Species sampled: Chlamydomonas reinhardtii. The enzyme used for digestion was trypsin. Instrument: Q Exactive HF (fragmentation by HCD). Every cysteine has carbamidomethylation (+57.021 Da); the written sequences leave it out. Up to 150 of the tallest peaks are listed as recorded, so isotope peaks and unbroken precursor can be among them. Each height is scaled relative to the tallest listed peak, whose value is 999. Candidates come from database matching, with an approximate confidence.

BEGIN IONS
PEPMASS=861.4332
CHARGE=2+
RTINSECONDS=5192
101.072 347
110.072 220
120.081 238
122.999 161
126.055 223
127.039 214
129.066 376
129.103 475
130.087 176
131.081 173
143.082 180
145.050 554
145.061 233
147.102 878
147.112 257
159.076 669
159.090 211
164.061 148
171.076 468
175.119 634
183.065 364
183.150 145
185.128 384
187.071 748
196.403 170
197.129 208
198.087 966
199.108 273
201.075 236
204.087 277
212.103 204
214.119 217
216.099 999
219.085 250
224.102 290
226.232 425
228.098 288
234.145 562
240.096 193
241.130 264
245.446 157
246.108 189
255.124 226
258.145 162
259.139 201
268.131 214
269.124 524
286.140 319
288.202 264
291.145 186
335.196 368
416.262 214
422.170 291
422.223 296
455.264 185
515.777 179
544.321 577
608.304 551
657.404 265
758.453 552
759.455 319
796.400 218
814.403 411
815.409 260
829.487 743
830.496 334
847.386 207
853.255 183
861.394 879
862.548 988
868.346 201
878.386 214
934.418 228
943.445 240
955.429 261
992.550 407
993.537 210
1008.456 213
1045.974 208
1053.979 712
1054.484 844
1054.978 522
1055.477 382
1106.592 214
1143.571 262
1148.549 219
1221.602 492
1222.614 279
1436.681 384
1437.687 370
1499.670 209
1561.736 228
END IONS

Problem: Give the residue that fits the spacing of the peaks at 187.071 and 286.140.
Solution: The residue matching the gap of 99.069 is valine (V), residue mass 99.068.

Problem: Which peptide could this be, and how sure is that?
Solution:
1) DAVNTDNYATIQQLR, probability 90%

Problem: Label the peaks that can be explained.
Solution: 101.072 = immonium Q; 159.076 = a2; 175.119 = y1; 187.071 = b2; 258.145 = a3; 268.131 = b3-H2O; 286.140 = b3; 288.202 = y2; 416.262 = y3; 544.321 = y4; 657.404 = y5; 758.453 = y6; 759.455 = y6 iso1; 829.487 = y7; 830.496 = y7 iso1; 992.550 = y8; 1106.592 = y9

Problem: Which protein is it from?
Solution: Uncharacterized protein (CHLRE_03g143827v5, A0A2K3DV21), residues 1072 to 1086.

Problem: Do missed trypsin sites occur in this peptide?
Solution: The peptide contains none.

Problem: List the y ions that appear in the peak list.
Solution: y1, y2, y3, y4, y5, y6, y7, y8 and y9.

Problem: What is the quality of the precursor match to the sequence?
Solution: A theoretical m/z of 861.4263 puts the error at +8.0 ppm.